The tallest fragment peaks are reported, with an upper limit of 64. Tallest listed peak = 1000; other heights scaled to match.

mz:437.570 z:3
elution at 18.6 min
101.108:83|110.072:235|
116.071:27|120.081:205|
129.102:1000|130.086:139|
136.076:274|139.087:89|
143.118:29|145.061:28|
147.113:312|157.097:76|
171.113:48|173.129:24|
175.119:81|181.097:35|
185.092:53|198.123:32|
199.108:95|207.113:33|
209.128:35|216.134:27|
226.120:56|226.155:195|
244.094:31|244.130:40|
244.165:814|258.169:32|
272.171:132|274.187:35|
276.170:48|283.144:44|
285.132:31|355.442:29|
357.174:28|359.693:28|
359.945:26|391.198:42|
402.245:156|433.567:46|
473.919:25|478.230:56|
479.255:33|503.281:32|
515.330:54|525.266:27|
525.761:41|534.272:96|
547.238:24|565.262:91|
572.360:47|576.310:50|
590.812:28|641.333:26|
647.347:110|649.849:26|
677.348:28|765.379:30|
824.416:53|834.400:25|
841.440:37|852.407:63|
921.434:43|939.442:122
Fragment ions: 147.113 y1, 244.165 y2, 216.134 b2, 503.281 b5, 677.348 b7, 824.416 b8, 534.272 b10^2, 129.102 y1-H2O, 130.086 y1-NH3, 226.155 y2-H2O, 198.123 b2-H2O, 199.108 b2-NH3, 525.266 b10-H2O^2, 525.761 b10-NH3^2, 101.108 a1, 391.198 int. FKD, 478.230 int. SFKD, 120.081 F immonium
Interpretation: KSSSISSFKDPK [confident, 99%]
Molecular formula: C57H95N15O20
Theoretical neutral mass: 1309.6878 Da
Bonds covered: 6 of 11
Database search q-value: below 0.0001
Protein match: Plastin-2 (LCP1, P13796)
Protein's organism: Homo sapiens
Measured neutral mass: 1309.688 Da
Residues the ladder does not order: K1-S2, S3-I5, K9-D10

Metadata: The sample under study is from Homo sapiens. The study examines PRMT5, a symmetric arginine dimethyltransferase, and its interacting nuclear and mitochondrial proteins in human cells, and evaluates arginine methylation of these partners. Experimental condition: treatment: untreated. Enzymatic digestion was performed using trypsin. Spectra were acquired by HCD fragmentation; the instrument was Orbitrap Exploris 240.